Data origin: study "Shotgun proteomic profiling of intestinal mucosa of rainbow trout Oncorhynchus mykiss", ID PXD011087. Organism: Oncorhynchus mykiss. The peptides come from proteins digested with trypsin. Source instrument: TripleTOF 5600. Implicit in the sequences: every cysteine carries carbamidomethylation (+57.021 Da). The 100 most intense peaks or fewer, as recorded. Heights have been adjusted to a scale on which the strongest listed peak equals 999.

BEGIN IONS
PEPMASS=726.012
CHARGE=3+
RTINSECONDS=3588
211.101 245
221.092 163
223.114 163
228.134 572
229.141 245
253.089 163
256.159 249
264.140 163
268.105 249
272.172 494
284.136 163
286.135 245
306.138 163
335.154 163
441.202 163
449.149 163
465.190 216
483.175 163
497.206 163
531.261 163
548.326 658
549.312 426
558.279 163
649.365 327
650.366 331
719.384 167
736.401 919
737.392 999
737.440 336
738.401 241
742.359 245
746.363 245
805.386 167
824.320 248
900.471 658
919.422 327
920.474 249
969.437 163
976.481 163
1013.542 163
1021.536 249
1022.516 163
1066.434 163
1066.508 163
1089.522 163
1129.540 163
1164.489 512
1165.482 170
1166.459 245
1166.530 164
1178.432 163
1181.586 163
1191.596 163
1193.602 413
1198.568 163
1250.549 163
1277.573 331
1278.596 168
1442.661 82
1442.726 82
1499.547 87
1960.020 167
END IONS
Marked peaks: 272.172 = y2 +PR | 548.326 = y4 +YI | 649.365 = y5 +T | 736.401 = y6 +S | 228.134 = b2 +VQ | 805.386 = b7 | 1164.489 = b10 +DED | 1277.573 = b11 +L | 719.384 = y6-NH3
Suggested sequence: VQLPDHDDEDLYSTYIPR
Probability correct: 90%
Monoisotopic mass: 2175.0120 Da
Backbone bonds with an ion: 8 of 17
Protein match: Amine oxidase (aoc1, A0A8C7QUT4)
Location: 263-280
Order not fixed by the main ion series: V1-Q2, L3-D7, D8-D10, Y15-I16, P17-R18